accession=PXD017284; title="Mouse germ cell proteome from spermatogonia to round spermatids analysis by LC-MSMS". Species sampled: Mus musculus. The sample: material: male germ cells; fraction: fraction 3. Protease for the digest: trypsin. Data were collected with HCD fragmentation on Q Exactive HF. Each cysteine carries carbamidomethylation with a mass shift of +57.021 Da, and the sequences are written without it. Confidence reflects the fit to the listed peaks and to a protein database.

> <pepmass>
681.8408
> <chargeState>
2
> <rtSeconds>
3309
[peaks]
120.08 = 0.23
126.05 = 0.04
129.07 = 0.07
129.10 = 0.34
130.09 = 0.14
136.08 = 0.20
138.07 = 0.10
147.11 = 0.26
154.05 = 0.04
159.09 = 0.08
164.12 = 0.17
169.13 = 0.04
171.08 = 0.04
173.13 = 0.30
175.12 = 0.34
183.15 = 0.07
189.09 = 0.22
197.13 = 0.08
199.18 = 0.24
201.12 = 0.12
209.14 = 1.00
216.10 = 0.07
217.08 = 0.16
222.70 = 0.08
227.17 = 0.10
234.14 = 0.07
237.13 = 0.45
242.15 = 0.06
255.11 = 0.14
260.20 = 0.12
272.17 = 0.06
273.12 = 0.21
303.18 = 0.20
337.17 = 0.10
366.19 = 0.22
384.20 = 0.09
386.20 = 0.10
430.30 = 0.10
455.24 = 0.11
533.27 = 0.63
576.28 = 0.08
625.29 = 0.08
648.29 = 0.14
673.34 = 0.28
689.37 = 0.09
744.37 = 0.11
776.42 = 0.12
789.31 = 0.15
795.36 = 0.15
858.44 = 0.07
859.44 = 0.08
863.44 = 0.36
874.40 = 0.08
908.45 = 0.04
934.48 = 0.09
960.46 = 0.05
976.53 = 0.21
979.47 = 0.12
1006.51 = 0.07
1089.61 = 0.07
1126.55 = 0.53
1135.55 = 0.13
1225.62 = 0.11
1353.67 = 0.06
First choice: HVFAIFN[+0.9840]TEQR
Estimated probability: 0.70
Alternatives: HVFALFN[+0.9840]TEQR - 0.25
I/L variants: identical fragment masses.
Neutral mass: 1361.667 Da
Peak assignments (top candidate): 120.08 immonium F | 175.12 y1 | 189.09 N[+0.9840]T-28 internal | 209.14 a2 | 217.08 N[+0.9840]T internal | 237.13 b2 | 303.18 y2 | 366.19 b3-18 | 384.20 b3 | 455.24 b4 | 533.27 y4 | 648.29 y5 | 795.36 y6 | 908.45 y7 | 979.47 y8 | 1126.55 y9 | 1225.62 y10